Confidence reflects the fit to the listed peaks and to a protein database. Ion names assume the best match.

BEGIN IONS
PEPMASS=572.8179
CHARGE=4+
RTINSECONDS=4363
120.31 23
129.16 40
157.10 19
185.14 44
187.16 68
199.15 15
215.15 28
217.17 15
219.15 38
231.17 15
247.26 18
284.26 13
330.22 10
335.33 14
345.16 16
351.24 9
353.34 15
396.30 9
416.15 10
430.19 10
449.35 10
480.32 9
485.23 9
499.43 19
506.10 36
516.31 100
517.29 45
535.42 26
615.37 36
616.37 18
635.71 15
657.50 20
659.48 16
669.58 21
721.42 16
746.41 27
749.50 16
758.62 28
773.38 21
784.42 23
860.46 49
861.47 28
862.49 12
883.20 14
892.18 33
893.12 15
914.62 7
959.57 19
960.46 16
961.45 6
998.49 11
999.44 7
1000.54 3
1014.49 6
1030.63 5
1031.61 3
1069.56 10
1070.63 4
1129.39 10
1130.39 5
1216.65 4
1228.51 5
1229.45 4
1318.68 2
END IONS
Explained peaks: 120.31 Imm-F; 129.16 y1-H2O; 219.15 a2; 247.26 b2; 335.33 y6++; 449.35 y8++; 506.10 y14+++ or b4; 535.42 y10++; 659.48 y12++; 669.58 y6; 749.50 y14-H2O++; 758.62 y14++; 773.38 b7; 784.42 y7; 883.20 y17-H2O++; 892.18 y17++; 998.49 y9; 999.44 y9 isotope; 1069.56 y10; 1070.63 y10 isotope; 1216.65 y11
ID: VFMKPGLPTTFATLDID(-h2o)GVRK
Confidence: favoured
Next best: nothing close
Measured neutral mass: 2287.242 Da

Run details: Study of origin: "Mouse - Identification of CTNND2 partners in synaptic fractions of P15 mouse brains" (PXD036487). The sample comes from Mus musculus. Experimental condition: strain: Swiss; material: brain synaptic membrane fraction; time: postnatal day 15. Protease used: trypsin. The instrument in this experiment was Orbitrap Fusion; ions were fragmented by HCD. Low-resolution MS/MS; allow 0.5 m/z on fragment masses.